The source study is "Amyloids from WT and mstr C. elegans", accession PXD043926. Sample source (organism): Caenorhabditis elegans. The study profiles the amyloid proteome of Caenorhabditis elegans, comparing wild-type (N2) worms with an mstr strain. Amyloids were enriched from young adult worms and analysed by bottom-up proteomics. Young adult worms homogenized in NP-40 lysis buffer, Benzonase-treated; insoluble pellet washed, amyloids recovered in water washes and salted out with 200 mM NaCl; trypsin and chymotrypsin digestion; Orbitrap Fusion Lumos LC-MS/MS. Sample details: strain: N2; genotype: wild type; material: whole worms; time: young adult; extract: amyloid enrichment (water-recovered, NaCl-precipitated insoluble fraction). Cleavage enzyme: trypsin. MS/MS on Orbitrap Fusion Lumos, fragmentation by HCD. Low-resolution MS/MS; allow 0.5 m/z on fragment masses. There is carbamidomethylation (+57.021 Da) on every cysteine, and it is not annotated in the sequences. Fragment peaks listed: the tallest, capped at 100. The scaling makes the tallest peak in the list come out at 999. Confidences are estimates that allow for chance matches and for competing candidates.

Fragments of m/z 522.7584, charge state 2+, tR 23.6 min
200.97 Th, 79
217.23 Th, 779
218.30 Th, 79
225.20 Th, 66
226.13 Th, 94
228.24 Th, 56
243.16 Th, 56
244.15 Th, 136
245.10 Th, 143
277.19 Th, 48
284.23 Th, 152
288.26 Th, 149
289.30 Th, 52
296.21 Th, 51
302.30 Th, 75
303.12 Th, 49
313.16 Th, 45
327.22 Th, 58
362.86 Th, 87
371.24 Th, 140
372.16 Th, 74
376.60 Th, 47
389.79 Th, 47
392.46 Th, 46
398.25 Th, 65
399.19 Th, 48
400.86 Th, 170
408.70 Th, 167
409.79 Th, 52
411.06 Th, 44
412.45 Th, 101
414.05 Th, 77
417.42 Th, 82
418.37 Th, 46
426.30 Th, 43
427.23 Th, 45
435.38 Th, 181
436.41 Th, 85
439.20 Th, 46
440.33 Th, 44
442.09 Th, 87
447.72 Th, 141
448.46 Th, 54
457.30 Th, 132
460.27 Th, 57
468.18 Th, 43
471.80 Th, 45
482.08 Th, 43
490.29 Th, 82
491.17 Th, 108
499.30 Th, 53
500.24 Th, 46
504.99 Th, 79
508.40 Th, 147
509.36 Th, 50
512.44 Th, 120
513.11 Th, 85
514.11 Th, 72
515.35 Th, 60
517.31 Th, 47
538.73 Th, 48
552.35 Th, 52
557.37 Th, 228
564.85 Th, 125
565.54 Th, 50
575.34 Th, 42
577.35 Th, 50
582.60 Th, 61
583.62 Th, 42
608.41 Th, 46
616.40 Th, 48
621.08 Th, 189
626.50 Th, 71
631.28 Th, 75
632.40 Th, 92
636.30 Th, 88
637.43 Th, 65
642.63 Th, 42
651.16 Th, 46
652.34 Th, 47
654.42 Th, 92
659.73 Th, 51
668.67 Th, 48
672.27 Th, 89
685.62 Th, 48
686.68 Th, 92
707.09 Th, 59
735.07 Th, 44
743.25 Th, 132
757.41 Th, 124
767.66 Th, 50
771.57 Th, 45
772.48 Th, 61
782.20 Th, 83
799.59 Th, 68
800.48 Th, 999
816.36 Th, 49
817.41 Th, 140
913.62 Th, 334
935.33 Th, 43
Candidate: MLGWWSHK, secure
Mods: none; Molecular formula: C50H69N13O10S; Calculated mass: 1043.5011 Da; Precursor error: +1.1 ppm; Share of listed intensity explained: 33%; Bonds covered: 5 of 7; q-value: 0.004; Protein match: Kynureninase (kynu-1, Q18026); Residues: 315-322
Peak identities:
- 800.48: y6
- 217.23: a2
- 913.62: y7
- 557.37: y4
- 400.86: y6++
- 284.23: y2 or b3-H2O
- 245.10: b2
- 371.24: y3
- 457.30: y7++
- 302.30: b3